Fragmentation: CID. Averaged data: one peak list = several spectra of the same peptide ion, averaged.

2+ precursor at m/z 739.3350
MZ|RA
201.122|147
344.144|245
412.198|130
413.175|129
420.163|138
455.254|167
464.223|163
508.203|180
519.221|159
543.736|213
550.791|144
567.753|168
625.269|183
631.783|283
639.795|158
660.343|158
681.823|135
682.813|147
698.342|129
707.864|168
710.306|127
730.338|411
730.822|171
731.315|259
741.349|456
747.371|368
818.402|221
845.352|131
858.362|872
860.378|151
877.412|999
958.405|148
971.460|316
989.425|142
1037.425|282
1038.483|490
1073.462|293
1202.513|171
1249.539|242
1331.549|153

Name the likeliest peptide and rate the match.
DLDYLC(+57.02)HGVEEK 99%

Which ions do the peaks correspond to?
201.122 a2
344.144 b3
567.753 y9++
625.269 y10++
681.823 y11++
698.342 y6
730.338 p-H2O++
730.822 p-NH3++
731.315 p-NH3++ M+1
858.362 y7
971.460 y8
1073.462 b9
1202.513 b10
1249.539 y10
1331.549 b11

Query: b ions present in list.
b3, b9, b10 and b11.

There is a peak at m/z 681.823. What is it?
That's y11++ at m/z 681.823, in other words the last 11 residues (LDYLCHGVEEK), charge 2+.

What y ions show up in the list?
y6, y7, y8, y9, y10 and y11.